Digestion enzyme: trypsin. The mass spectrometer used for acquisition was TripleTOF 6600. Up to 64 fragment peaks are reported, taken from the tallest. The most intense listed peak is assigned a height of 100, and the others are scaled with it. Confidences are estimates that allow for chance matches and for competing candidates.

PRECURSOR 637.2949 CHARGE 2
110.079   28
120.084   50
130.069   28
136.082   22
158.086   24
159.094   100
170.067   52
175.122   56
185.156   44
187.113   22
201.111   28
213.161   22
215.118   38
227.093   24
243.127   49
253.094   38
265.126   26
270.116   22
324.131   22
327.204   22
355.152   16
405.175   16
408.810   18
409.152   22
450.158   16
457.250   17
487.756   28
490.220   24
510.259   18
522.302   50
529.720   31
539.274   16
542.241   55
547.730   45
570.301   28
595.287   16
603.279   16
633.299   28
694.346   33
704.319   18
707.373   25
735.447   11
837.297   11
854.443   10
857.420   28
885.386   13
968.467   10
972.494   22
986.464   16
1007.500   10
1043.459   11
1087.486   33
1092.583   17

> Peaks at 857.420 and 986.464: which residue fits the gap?
The distance between the peaks is 129.044, which fits the residue mass of glutamate (E), 129.043.

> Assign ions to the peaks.
immonium W = 159.094 | y1+ = 175.122 | y4+ = 522.302 | y6+ = 694.346 | y7+ = 857.420 | y8+ = 986.464 | y9+ = 1087.486

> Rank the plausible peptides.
{"WTEYGDSLFR": "firm"}

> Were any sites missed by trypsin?
No site was missed.

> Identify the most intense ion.
m/z 159.094 = immonium W; the immonium ion of tryptophan.

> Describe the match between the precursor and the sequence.
The deviation from the calculated m/z of 637.2960 is -1.8 ppm.